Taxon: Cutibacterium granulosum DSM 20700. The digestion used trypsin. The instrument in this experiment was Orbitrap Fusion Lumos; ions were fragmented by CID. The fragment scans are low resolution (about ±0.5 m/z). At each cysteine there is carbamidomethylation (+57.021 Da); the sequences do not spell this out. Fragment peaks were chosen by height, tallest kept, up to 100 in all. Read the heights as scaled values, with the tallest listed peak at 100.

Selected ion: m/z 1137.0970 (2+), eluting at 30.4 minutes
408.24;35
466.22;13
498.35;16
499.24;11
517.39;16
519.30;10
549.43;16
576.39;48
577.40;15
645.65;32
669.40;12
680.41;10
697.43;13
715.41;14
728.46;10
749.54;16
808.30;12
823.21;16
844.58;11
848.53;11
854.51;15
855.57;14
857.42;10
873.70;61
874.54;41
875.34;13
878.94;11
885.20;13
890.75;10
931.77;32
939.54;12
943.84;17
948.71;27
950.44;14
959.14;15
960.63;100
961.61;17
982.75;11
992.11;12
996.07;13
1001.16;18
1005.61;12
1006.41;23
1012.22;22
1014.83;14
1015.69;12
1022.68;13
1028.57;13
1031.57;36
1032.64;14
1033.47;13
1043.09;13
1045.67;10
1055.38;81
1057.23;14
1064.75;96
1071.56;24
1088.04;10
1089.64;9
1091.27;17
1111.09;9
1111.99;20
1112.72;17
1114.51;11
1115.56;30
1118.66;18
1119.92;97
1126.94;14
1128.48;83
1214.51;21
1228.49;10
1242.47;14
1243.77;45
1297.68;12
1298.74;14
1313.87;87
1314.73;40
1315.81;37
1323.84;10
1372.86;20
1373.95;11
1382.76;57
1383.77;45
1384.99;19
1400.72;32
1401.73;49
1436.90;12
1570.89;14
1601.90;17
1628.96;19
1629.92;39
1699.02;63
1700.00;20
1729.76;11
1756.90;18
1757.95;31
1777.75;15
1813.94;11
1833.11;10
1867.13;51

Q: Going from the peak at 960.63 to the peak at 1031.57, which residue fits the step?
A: It works out to 70.94, which fits alanine (A) (residue mass 71.04).

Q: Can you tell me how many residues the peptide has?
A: The peptide is 23 residues long.

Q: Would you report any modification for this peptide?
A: No reportable modification.

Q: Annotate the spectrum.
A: 960.63 [y9]; 1313.87 [b14]; 1128.48 [prec-H2O++]; 873.70 [y8]; 1382.76 [b15-H2O]; 576.39 [b6]; 1383.77 [b15-H2O iso1]; 874.54 [y8 iso1]; 1314.73 [b14 iso1]; 1031.57 [y10]; 408.24 [b4]; 1400.72 [b15]; 645.65 [y6]; 1628.96 [b17]; 1756.90 [b18]; 961.61 [y9 iso1]; 517.39 [y5]; 577.40 [b6 iso1]; 1032.64 [y10 iso1]; 1028.57 [b11]; 885.20 [y18++]; 1813.94 [b19]; 857.42 [b9]

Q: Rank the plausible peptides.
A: GGHRPAPPSGNTLASPMQGTIVK
Confidence: confident